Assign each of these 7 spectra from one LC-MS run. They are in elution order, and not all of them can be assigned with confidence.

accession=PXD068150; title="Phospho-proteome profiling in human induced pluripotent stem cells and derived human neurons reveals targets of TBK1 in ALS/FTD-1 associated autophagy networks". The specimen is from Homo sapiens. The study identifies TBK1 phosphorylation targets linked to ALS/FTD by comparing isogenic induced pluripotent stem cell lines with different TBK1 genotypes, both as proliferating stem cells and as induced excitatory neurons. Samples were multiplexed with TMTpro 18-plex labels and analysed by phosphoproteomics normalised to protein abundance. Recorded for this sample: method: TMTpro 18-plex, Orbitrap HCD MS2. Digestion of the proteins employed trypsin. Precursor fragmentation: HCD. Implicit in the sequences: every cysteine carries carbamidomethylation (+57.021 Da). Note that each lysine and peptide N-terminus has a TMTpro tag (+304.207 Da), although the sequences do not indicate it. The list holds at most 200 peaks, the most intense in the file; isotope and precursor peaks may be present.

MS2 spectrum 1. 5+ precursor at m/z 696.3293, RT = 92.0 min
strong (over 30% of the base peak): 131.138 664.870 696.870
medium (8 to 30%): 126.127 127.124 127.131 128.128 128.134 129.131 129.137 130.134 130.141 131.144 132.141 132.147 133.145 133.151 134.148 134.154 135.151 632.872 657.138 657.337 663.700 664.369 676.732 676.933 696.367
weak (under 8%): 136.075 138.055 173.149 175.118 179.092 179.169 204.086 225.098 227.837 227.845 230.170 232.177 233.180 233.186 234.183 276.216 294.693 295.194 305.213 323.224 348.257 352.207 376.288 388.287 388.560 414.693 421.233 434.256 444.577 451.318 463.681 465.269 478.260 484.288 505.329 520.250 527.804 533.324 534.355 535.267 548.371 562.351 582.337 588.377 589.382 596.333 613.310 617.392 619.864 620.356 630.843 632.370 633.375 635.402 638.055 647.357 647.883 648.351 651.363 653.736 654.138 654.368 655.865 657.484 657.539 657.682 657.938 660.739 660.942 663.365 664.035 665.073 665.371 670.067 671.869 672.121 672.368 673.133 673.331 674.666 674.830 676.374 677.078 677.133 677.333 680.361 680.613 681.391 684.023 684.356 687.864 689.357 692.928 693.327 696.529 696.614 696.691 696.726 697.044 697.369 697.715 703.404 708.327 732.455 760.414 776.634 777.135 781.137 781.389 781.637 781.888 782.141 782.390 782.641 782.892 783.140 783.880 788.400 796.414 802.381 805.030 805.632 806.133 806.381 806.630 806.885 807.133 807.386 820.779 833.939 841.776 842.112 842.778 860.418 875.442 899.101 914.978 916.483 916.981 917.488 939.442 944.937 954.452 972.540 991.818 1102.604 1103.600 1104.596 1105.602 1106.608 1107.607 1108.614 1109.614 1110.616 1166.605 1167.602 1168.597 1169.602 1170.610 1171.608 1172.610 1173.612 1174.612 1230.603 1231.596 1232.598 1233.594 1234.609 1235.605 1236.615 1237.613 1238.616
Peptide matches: {"KDDSHS[+79.9663]AEDS[+79.9663]EDEKEDHK": "95%"}
Intensity explained: 48% | Bonds covered: 9 of 17 | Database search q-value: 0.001 | Protein's organism: Homo sapiens
Fragment assignments: 451.32 y1 +K; 588.38 y2 +H; 294.69 y2^2; 703.40 y3 +D; 352.21 y3^2; 632.87 y5^2 +KE; 465.27 y6^3 +E; 484.29 b3^2 +KDD; 527.80 b4^2 +S; 596.33 b5^2 +H; 520.25 b8^3 +S[+79.9663]AE; 630.84 b6-H3PO4^2; 788.40 b9-H3PO4^2; 676.73 parent-H3PO4^5; 692.93 parent-NH3^5; 305.21 cleaved tag; 126.13 reporter ion; 127.12 reporter ion; 127.13 reporter ion; 128.13 reporter ion; 128.13 reporter ion; 129.13 reporter ion; 129.14 reporter ion; 130.13 reporter ion; 130.14 reporter ion; 131.14 reporter ion; 131.14 reporter ion; 132.14 reporter ion; 132.15 reporter ion; 133.15 reporter ion; 133.15 reporter ion; 134.15 reporter ion; 134.15 reporter ion; 135.15 reporter ion; 295.19 y2^2 M+1; 589.38 y2 M+1; 633.38 y5^2 M+1; 676.93 parent-H3PO4^5 M+1; 677.13 parent-H3PO4^5 M+2; 677.33 parent-H3PO4^5 M+3

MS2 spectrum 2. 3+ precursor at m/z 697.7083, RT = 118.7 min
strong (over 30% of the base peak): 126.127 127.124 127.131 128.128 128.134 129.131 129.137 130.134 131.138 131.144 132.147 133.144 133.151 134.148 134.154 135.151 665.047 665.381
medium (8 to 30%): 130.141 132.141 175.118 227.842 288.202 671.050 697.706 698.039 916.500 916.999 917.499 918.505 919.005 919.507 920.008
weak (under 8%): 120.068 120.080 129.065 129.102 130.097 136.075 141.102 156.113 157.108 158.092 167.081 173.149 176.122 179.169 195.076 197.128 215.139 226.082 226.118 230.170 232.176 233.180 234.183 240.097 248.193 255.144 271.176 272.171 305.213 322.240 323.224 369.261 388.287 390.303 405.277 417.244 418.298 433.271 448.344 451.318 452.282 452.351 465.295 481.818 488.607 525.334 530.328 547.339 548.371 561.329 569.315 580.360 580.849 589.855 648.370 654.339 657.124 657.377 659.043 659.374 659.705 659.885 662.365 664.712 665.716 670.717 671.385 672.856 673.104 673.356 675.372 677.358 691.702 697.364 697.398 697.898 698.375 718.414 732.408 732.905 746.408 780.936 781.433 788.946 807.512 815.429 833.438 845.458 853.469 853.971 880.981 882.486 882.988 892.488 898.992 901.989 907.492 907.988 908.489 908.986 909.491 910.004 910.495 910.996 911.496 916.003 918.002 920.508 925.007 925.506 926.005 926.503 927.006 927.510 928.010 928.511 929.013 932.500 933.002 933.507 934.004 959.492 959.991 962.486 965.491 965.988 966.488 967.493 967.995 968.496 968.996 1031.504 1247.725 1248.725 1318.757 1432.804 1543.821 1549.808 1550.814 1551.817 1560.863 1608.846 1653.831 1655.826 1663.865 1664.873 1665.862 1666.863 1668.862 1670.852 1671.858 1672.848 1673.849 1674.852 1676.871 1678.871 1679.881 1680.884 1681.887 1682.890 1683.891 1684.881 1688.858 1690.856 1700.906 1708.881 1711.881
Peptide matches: {"QQNAS[+79.9663]ESKLELR": "50%", "QQNASES[+79.9663]KLELR": "50%"}
Protein's organism: Homo sapiens
Fragment assignments for the leading candidate: 175.12 y1 +R; 288.20 y2 +L; 417.24 y3 +E; 530.33 y4 +L; 481.82 y5^2 +K; 525.33 y6^2 +S; 589.86 y7^2 +E; 673.36 y8^2 +S[+79.9663]; 433.27 b1 +Q; 561.33 b2 +Q; 675.37 b3 +N; 746.41 b4 +A; 157.11 y1-H2O; 158.09 y1-NH3; 271.18 y2-NH3; 580.85 y7-H2O^2; 1247.73 y8-H3PO4; 1318.76 y9-H3PO4; 659.89 y9-H3PO4^2; 1432.80 y10-H3PO4; 1560.86 y11-H3PO4; 780.94 y11-H3PO4^2; 815.43 b5-H3PO4; 1031.50 b7-H3PO4; 732.41 b8-H3PO4^2; 788.95 b9-H3PO4^2; 853.47 b10-H3PO4^2; 910.00 b11-H3PO4^2; 405.28 a1; 718.41 a4; 665.05 parent-H3PO4^3; 691.70 parent-H2O^3; 697.71 parent^3; 305.21 cleaved tag; 126.13 reporter ion; 127.12 reporter ion; 127.13 reporter ion; 128.13 reporter ion; 128.13 reporter ion; 129.13 reporter ion; 129.14 reporter ion; 130.13 reporter ion; 130.14 reporter ion; 131.14 reporter ion; 131.14 reporter ion; 132.14 reporter ion; 132.15 reporter ion; 133.14 reporter ion; 133.15 reporter ion; 134.15 reporter ion; 134.15 reporter ion; 135.15 reporter ion; 176.12 y1 M+1; 665.38 parent-H3PO4^3 M+1; 665.72 parent-H3PO4^3 M+2; 698.04 parent^3 M+1; 698.38 parent^3 M+2; 732.91 b8-H3PO4^2 M+1; 781.43 y11-H3PO4^2 M+1; 853.97 b10-H3PO4^2 M+1; 1248.73 y8-H3PO4 M+1

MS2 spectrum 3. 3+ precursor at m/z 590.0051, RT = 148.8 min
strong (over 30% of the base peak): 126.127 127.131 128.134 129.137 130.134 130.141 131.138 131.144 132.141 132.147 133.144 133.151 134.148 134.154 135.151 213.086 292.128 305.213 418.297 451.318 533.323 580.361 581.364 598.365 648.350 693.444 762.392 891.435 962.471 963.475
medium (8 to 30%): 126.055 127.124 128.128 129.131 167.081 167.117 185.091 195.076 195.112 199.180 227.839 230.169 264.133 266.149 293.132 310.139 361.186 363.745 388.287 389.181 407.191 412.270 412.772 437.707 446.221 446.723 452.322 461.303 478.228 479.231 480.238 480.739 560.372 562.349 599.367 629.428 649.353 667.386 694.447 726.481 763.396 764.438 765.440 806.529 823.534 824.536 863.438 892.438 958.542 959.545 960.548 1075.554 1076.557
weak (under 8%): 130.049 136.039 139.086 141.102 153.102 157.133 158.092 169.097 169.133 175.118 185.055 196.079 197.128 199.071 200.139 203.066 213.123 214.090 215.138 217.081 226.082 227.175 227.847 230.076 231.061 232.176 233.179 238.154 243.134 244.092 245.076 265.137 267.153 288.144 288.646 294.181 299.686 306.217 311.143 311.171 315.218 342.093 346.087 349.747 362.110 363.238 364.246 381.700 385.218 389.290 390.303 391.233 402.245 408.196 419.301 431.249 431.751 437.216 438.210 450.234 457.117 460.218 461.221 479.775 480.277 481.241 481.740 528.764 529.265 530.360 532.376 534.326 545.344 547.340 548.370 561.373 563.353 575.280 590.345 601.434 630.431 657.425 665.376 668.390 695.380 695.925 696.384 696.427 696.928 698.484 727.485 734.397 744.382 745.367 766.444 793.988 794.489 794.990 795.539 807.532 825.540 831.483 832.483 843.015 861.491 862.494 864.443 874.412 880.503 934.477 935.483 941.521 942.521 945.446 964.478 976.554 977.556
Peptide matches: {"LDDNEALIEK": "99%"}
Intensity explained: 59% | Bonds covered: 9 of 9 | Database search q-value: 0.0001 | Protein's organism: Homo sapiens
Fragment assignments: 451.32 y1 +K; 580.36 y2 +E; 693.44 y3 +I; 806.53 y4 +L; 418.30 b1 +L; 533.32 b2 +D; 648.35 b3 +D; 762.39 b4 +N; 891.44 b5 +E; 962.47 b6 +A; 1075.55 b7 +L; 562.35 y2-H2O; 744.38 b4-H2O; 745.37 b4-NH3; 874.41 b5-NH3; 945.45 b6-NH3; 390.30 a1; 734.40 a4; 863.44 a5; 934.48 a6; 305.21 cleaved tag; 126.13 reporter ion; 127.12 reporter ion; 127.13 reporter ion; 128.13 reporter ion; 128.13 reporter ion; 129.13 reporter ion; 129.14 reporter ion; 130.13 reporter ion; 130.14 reporter ion; 131.14 reporter ion; 131.14 reporter ion; 132.14 reporter ion; 132.15 reporter ion; 133.14 reporter ion; 133.15 reporter ion; 134.15 reporter ion; 134.15 reporter ion; 135.15 reporter ion; 306.22 cleaved tag M+1; 419.30 b1 M+1; 452.32 y1 M+1; 534.33 b2 M+1; 563.35 y2-H2O M+1; 581.36 y2 M+1; 649.35 b3 M+1; 694.45 y3 M+1; 763.40 b4 M+1; 807.53 y4 M+1; 864.44 a5 M+1; 892.44 b5 M+1; 935.48 a6 M+1; 963.48 b6 M+1; 964.48 b6 M+2; 1076.56 b7 M+1

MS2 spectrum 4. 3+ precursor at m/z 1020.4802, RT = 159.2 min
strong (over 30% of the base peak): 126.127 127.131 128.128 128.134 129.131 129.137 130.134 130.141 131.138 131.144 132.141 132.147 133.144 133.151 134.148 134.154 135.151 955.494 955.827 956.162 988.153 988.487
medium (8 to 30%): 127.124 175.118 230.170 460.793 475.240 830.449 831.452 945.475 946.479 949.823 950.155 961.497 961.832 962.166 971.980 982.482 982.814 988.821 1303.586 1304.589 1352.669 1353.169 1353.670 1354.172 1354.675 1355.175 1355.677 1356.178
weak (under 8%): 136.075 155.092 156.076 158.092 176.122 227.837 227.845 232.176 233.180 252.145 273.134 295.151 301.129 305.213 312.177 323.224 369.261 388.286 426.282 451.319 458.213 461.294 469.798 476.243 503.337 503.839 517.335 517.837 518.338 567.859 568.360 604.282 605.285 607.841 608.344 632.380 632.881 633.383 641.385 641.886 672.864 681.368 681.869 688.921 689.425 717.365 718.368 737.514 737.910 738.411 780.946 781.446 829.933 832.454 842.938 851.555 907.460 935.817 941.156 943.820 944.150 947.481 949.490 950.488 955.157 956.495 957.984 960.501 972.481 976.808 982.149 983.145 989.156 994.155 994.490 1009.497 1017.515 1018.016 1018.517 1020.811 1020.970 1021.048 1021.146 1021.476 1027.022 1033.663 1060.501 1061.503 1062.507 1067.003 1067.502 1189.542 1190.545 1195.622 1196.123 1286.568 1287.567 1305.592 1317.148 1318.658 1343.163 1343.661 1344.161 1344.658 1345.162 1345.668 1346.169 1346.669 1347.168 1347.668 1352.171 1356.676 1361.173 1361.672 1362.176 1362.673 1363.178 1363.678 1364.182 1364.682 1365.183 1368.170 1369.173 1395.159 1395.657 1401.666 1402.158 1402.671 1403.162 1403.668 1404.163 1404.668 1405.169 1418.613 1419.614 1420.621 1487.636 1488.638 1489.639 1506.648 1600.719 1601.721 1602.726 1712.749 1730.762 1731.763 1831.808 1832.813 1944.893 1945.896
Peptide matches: {"KNS[+79.9663]ITEIS[+79.9663]DNEDDLLEYHR": "98%"}
Intensity explained: 59% | Bonds covered: 15 of 18 | Protein's organism: Homo sapiens
Fragment assignments: 175.12 y1 +R; 312.18 y2 +H; 475.24 y3 +Y; 604.28 y4 +E; 717.37 y5 +L; 830.45 y6 +L; 945.48 y7 +D; 1060.50 y8 +D; 1189.54 y9 +E; 1303.59 y10 +N; 1418.61 y11 +D; 737.51 b1 +K; 369.26 b1^2; 851.56 b2 +N; 426.28 b2^2; 681.37 b6^2; 737.91 b7^2 +I; 158.09 y1-NH3; 295.15 y2-NH3; 458.21 y3-NH3; 1286.57 y10-NH3; 1487.64 y12-H3PO4; 1600.72 y13-H3PO4; 460.79 b3-H3PO4^2; 1033.66 b4-H3PO4; 517.34 b4-H3PO4^2; 567.86 b5-H3PO4^2; 607.84 b5-H2O^2; 632.38 b6-H3PO4^2; 688.92 b7-H3PO4^2; 829.93 b9-H3PO4^2; 136.08 immonium Y; 305.21 cleaved tag; 126.13 reporter ion; 127.12 reporter ion; 127.13 reporter ion; 128.13 reporter ion; 128.13 reporter ion; 129.13 reporter ion; 129.14 reporter ion; 130.13 reporter ion; 130.14 reporter ion; 131.14 reporter ion; 131.14 reporter ion; 132.14 reporter ion; 132.15 reporter ion; 133.14 reporter ion; 133.15 reporter ion; 134.15 reporter ion; 134.15 reporter ion; 135.15 reporter ion; 176.12 y1 M+1; 461.29 b3-H3PO4^2 M+1; 476.24 y3 M+1; 517.84 b4-H3PO4^2 M+1; 518.34 b4-H3PO4^2 M+2; 568.36 b5-H3PO4^2 M+1; 605.29 y4 M+1; 608.34 b5-H2O^2 M+1; 632.88 b6-H3PO4^2 M+1; 633.38 b6-H3PO4^2 M+2; 681.87 b6^2 M+1; 689.43 b7-H3PO4^2 M+1; 718.37 y5 M+1; 738.41 b7^2 M+1; 831.45 y6 M+1; 832.45 y6 M+2; 946.48 y7 M+1; 947.48 y7 M+2; 1061.50 y8 M+1; 1062.51 y8 M+2; 1190.55 y9 M+1; 1287.57 y10-NH3 M+1; 1304.59 y10 M+1; 1305.59 y10 M+2; 1488.64 y12-H3PO4 M+1; 1489.64 y12-H3PO4 M+2; 1601.72 y13-H3PO4 M+1; 1602.73 y13-H3PO4 M+2

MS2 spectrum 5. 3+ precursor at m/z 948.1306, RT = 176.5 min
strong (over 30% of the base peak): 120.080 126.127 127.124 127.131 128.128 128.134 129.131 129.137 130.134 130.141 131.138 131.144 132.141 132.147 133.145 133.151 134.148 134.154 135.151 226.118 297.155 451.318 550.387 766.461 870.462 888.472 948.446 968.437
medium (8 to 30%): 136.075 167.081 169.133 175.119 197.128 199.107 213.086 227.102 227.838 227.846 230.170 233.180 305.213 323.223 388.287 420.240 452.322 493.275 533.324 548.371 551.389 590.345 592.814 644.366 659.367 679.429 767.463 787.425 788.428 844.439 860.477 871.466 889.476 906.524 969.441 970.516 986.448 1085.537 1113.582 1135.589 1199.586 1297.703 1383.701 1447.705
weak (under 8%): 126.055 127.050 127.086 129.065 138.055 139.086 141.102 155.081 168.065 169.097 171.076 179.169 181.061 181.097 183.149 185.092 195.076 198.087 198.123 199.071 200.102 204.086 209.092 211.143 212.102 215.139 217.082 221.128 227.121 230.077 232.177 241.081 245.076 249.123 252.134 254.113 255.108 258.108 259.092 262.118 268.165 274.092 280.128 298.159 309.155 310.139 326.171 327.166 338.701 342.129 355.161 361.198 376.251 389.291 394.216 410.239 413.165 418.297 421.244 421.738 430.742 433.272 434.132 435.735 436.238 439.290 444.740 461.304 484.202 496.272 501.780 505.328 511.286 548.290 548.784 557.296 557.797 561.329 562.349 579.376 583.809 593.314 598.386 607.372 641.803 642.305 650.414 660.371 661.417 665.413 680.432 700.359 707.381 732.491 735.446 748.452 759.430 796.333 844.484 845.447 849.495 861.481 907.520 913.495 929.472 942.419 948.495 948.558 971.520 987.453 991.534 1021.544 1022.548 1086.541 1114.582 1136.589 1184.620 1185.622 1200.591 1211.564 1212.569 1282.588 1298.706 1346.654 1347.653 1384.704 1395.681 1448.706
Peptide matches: {"DLGS[+79.9663]QTPQALTFNDGM[+15.9949]SEVK": "95%"}
Intensity explained: 78% | Bonds covered: 16 of 19 | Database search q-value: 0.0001 | Protein's organism: Homo sapiens
Fragment assignments: 451.32 y1 +K; 550.39 y2 +V; 679.43 y3 +E; 766.46 y4 +S; 913.50 y5 +M[+15.9949]; 970.52 y6 +G; 1085.54 y7 +D; 1199.59 y8 +N; 1346.65 y9 +F; 1447.71 y10 +T; 420.24 b1 +D; 533.32 b2 +L; 590.35 b3 +G; 986.45 b6 +S[+79.9663]QT; 1211.56 b8 +PQ; 1282.59 b9 +A; 1395.68 b10 +L; 661.42 y3-H2O; 748.45 y4-H2O; 849.50 y5-CH4SO; 906.52 y6-CH4SO; 1021.54 y7-CH4SO; 1135.59 y8-CH4SO; 1383.70 y10-CH4SO; 659.37 b4-H3PO4; 787.43 b5-H3PO4; 888.47 b6-H3PO4; 968.44 b6-H2O; 1113.58 b8-H3PO4; 1184.62 b9-H3PO4; 1297.70 b10-H3PO4; 505.33 a2; 562.35 a3; 181.10 int TP-H2O; 197.13 int LT-H2O; 198.12 int PQ-CO; 199.07 int SE-H2O; 199.11 int TP; 200.10 int QA; 215.14 int LT; 217.08 int SE; 221.13 int TF-CO; 226.12 int PQ; 230.08 int ND; 249.12 int TF; 262.12 int FN; 297.16 int PQA; 309.16 int QTP-H2O; 327.17 int QTP; 410.24 int PQAL; 434.13 int NDGM[+15.9949]; 511.29 int PQALT; 120.08 immonium F; 305.21 cleaved tag; 126.13 reporter ion; 127.12 reporter ion; 127.13 reporter ion; 128.13 reporter ion; 128.13 reporter ion; 129.13 reporter ion; 129.14 reporter ion; 130.13 reporter ion; 130.14 reporter ion; 131.14 reporter ion; 131.14 reporter ion; 132.14 reporter ion; 132.15 reporter ion; 133.15 reporter ion; 133.15 reporter ion; 134.15 reporter ion; 134.15 reporter ion; 135.15 reporter ion; 227.12 int PQ M+1; 298.16 int PQA M+1; 421.24 b1 M+1; 452.32 y1 M+1; 551.39 y2 M+1; 660.37 b4-H3PO4 M+1; 680.43 y3 M+1; 767.46 y4 M+1; 788.43 b5-H3PO4 M+1; 889.48 b6-H3PO4 M+1; 907.52 y6-CH4SO M+1; 969.44 b6-H2O M+1; 971.52 y6 M+1; 987.45 b6 M+1; 1022.55 y7-CH4SO M+1; 1086.54 y7 M+1; 1114.58 b8-H3PO4 M+1; 1136.59 y8-CH4SO M+1; 1185.62 b9-H3PO4 M+1; 1200.59 y8 M+1; 1212.57 b8 M+1; 1298.71 b10-H3PO4 M+1; 1347.65 y9 M+1; 1384.70 y10-CH4SO M+1; 1448.71 y10 M+1

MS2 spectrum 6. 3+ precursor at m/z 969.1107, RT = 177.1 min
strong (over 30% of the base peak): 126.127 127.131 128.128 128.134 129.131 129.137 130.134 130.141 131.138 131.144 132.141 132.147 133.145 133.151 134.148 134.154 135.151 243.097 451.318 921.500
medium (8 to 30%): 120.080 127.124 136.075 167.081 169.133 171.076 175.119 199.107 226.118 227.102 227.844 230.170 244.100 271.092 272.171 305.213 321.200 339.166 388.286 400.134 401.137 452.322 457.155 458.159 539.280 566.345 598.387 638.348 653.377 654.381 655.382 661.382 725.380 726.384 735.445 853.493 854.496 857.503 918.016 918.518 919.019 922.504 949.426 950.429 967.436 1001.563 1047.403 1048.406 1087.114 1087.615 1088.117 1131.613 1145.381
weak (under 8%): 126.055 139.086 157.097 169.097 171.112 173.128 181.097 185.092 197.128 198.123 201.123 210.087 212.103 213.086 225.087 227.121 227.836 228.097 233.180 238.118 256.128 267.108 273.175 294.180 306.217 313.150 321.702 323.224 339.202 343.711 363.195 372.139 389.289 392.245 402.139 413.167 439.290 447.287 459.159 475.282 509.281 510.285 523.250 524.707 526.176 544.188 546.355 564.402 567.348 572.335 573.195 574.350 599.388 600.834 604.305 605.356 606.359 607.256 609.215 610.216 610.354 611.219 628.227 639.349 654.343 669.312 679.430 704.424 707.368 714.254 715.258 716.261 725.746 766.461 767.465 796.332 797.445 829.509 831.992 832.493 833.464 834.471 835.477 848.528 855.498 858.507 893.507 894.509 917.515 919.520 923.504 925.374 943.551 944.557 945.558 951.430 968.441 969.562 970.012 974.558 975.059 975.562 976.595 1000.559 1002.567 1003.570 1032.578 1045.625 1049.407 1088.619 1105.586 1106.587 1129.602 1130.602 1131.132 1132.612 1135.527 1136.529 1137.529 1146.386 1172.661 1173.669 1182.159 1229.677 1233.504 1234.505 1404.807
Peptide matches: {"SM[+15.9949]VSPVPSPTGTISVPNS[+79.9663]CPAS[+79.9663]PR": "80%", "SM[+15.9949]VSPVPSPTGTIS[+79.9663]VPNSCPAS[+79.9663]PR": "10%"}
Protein's organism: Homo sapiens
Fragment assignments for the leading candidate: 175.12 y1 +R; 272.17 y2 +P; 607.26 y5 +PAS[+79.9663]; 1145.38 y9; 573.20 y9^2; 392.25 b1 +S; 539.28 b2 +M[+15.9949]; 638.35 b3 +V; 725.38 b4 +S; 921.50 b6 +PV; 1105.59 b8 +PS; 509.28 y5-H3PO4; 669.31 y6-H3PO4; 1047.40 y9-H3PO4; 1233.50 y11-H3PO4; 475.28 b2-CH4SO; 574.35 b3-CH4SO; 661.38 b4-CH4SO; 707.37 b4-H2O; 857.50 b6-CH4SO; 610.35 a3; 893.51 a6; 305.21 cleaved tag; 126.13 reporter ion; 127.12 reporter ion; 127.13 reporter ion; 128.13 reporter ion; 128.13 reporter ion; 129.13 reporter ion; 129.14 reporter ion; 130.13 reporter ion; 130.14 reporter ion; 131.14 reporter ion; 131.14 reporter ion; 132.14 reporter ion; 132.15 reporter ion; 133.15 reporter ion; 133.15 reporter ion; 134.15 reporter ion; 134.15 reporter ion; 135.15 reporter ion; 273.18 y2 M+1; 306.22 cleaved tag M+1; 510.29 y5-H3PO4 M+1; 639.35 b3 M+1; 726.38 b4 M+1; 858.51 b6-CH4SO M+1; 894.51 a6 M+1; 922.50 b6 M+1; 923.50 b6 M+2; 1048.41 y9-H3PO4 M+1; 1049.41 y9-H3PO4 M+2; 1106.59 b8 M+1; 1146.39 y9 M+1; 1234.51 y11-H3PO4 M+1

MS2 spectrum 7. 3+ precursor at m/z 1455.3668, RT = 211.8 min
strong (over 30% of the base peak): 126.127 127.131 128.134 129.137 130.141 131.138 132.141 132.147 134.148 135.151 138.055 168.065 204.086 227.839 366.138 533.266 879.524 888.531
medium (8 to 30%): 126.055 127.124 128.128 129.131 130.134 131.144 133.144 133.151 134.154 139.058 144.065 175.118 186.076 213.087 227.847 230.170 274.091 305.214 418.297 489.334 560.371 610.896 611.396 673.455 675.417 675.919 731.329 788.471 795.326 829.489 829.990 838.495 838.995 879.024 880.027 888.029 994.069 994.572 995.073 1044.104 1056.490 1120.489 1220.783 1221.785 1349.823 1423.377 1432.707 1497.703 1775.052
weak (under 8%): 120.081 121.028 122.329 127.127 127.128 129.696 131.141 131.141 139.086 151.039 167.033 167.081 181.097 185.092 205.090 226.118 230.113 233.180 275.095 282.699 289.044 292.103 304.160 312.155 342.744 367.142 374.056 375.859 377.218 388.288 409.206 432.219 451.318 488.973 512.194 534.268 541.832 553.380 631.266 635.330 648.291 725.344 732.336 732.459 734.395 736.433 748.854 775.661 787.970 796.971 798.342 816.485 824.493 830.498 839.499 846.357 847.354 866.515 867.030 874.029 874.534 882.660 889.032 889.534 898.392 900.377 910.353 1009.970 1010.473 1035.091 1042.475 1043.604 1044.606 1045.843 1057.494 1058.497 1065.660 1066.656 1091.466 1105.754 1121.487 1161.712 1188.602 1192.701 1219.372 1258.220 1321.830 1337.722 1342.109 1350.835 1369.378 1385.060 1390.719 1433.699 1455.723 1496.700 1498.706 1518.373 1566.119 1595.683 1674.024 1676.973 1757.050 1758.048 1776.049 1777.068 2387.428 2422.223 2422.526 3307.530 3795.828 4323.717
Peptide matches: {"LAALKDEPQTVPDVPSFGES[+79.9663]PPLS[+79.9663]PIDM[+15.9949]DTQER": "85%", "LAALKDEPQTVPDVPS[+79.9663]FGESPPLS[+79.9663]PIDM[+15.9949]DTQER": "10%"}
Intensity explained: 61% | Bonds covered: 20 of 32 | Protein's organism: Homo sapiens
Fragment assignments for the leading candidate: 175.12 y1 +R; 304.16 y2 +E; 432.22 y3 +Q; 533.27 y4 +T; 648.29 y5 +D; 795.33 y6 +M[+15.9949]; 910.35 y7 +D; 1120.49 y9 +PI; 418.30 b1 +L; 489.33 b2 +A; 560.37 b3 +A; 673.46 b4 +L; 1105.75 b5 +K; 553.38 b5^2; 1220.78 b6 +D; 610.90 b6^2; 1349.82 b7 +E; 675.42 b7^2; 787.97 b9^2 +PQ; 838.50 b10^2 +T; 1775.05 b11 +V; 888.03 b11^2; 994.07 b13^2 +PD; 1043.60 b14^2 +V; 631.27 y5-NH3; 731.33 y6-CH4SO; 846.36 y7-CH4SO; 1056.49 y9-CH4SO; 1496.70 y13-H3PO4; 748.85 y13-H3PO4^2; 829.49 b10-H2O^2; 1757.05 b11-H2O; 879.02 b11-H2O^2; 879.52 b11-NH3^2; 1035.09 b14-NH3^2; 1321.83 a7; 312.16 int VPD; 409.21 int PDVP; 732.46 int ALKD; 120.08 immonium F; 305.21 cleaved tag; 126.13 reporter ion; 127.12 reporter ion; 127.13 reporter ion; 127.13 reporter ion; 127.13 reporter ion; 128.13 reporter ion; 128.13 reporter ion; 129.13 reporter ion; 129.14 reporter ion; 130.13 reporter ion; 130.14 reporter ion; 131.14 reporter ion; 131.14 reporter ion; 131.14 reporter ion; 131.14 reporter ion; 132.14 reporter ion; 132.15 reporter ion; 133.14 reporter ion; 133.15 reporter ion; 134.15 reporter ion; 134.15 reporter ion; 135.15 reporter ion; 534.27 y4 M+1; 611.40 b6^2 M+1; 675.92 b7^2 M+1; 732.34 y6-CH4SO M+1; 788.47 b9^2 M+1; 829.99 b10-H2O^2 M+1; 830.50 b10-H2O^2 M+2; 839.00 b10^2 M+1; 839.50 b10^2 M+2; 847.35 y7-CH4SO M+1; 880.03 b11-NH3^2 M+1; 888.53 b11^2 M+1; 889.03 b11^2 M+2; 889.53 b11^2 M+3; 994.57 b13^2 M+1; 995.07 b13^2 M+2; 1044.10 b14^2 M+1; 1044.61 b14^2 M+2; 1057.49 y9-CH4SO M+1; 1058.50 y9-CH4SO M+2; 1121.49 y9 M+1; 1221.79 b6 M+1; 1350.84 b7 M+1; 1497.70 y13-H3PO4 M+1; 1498.71 y13-H3PO4 M+2; 1758.05 b11-H2O M+1; 1776.05 b11 M+1